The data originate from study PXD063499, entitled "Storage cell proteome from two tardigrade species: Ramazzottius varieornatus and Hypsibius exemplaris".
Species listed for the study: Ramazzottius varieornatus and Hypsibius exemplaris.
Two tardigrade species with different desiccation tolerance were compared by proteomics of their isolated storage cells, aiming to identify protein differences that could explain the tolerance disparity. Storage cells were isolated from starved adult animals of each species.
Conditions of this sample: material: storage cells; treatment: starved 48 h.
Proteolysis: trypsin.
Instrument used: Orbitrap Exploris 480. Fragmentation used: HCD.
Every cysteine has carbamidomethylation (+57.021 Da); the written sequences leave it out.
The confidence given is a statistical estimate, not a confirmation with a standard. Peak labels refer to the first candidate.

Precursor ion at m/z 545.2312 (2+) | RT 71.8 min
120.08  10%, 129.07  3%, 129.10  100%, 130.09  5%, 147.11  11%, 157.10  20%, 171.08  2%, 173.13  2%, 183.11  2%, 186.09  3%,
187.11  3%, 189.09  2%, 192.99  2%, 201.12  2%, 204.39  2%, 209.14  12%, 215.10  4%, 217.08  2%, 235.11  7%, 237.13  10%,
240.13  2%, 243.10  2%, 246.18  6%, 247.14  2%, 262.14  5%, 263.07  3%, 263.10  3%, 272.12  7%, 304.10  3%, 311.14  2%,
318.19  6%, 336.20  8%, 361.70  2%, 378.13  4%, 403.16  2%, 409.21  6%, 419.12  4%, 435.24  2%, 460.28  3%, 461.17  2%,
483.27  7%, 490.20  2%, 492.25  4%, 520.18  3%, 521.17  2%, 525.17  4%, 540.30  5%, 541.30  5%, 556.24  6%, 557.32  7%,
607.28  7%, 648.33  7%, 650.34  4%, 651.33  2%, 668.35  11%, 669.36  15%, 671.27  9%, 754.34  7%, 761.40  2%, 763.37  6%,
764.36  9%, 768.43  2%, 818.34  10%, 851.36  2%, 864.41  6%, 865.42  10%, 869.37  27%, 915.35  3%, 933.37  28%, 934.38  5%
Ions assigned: 147.11 (y1) | 262.14 (y2) | 409.21 (y3) | 556.24 (y4) | 671.27 (y5) | 818.34 (y6) | 933.37 (y7) | 157.10 (b2) | 272.12 (b3) | 130.09 (y1-NH3) | 492.25 (y4-CH4SO) | 607.28 (y5-CH4SO) | 754.34 (y6-CH4SO) | 869.37 (y7-CH4SO) | 915.35 (y7-H2O) | 129.10 (a2) | 187.11 (VD-CO internal) | 215.10 (VD internal) | 235.11 (DF-CO internal) | 263.07 (DM(ox) internal) | 263.10 (DF internal) | 378.13 (DFD internal) | 525.17 (DFDM(ox) internal) | 120.08 (immonium F)
Peptide call: GVDFDM(ox)FDK (confidence 99%)
Mods: oxidation on M6
Elemental formula: C48H68N10O17S
Theoretical neutral mass: 1088.4485 Da
Mass error: -0.6 ppm
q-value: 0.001
Taxon: Ramazzottius varieornatus
Observed mass: 1088.448 Da
Order taken from the database: G1-V2
Probably mixed in: HVVFGQVTDGMDVVK/3 at m/z 544.28, with 237.13 (b2) | 246.18 (y2) | 336.20 (b3) | 460.28 (y4) | 483.27 (b4) | 648.33 (y6) | 668.35 (b6) | 763.37 (y7) | 864.41 (y8)